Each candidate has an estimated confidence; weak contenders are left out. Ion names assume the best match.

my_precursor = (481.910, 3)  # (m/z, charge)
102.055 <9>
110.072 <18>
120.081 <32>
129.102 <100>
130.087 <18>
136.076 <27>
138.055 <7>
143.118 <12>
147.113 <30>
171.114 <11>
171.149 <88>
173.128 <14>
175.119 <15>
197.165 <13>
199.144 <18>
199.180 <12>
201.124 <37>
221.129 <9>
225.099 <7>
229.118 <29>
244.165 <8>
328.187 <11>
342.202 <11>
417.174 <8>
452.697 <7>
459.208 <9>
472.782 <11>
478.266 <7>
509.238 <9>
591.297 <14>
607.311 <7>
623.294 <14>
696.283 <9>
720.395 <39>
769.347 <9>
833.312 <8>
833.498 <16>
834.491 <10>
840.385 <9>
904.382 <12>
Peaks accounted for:
- 696.283: y6
- 417.174: y7^2 +H
- 904.382: y8 +A
- 452.697: y8^2
- 509.238: y9^2 +I
- 623.294: y11^2 +DL
- 199.144: b2 +VV
- 769.347: y7-64
- 840.385: y8-64
- 591.297: y11-64^2
- 171.149: a2
- 328.187: int. VDL
- 342.202: int. DLI
- 102.055: immonium E
- 110.072: immonium H
Peptide matches: {"VVDLIAHM(ox)AKEDS": "90%"}
Mods: oxidation on M8 | Elemental formula: C61H102N16O22S | Calculated mass: 1442.7075 Da | Bonds covered: 5 of 12 | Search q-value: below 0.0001 | Precursor neutral mass: 1442.708 Da

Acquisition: Sample source (organism): Ectocarpus siliculosus. The sample: strain: Ec32; material: histones from isolated nuclei; extract: acid-extracted histones, SDS-PAGE gel band, protease digest. The protease here was trypsin. Which instrument and fragmentation? Q Exactive HF-X and HCD.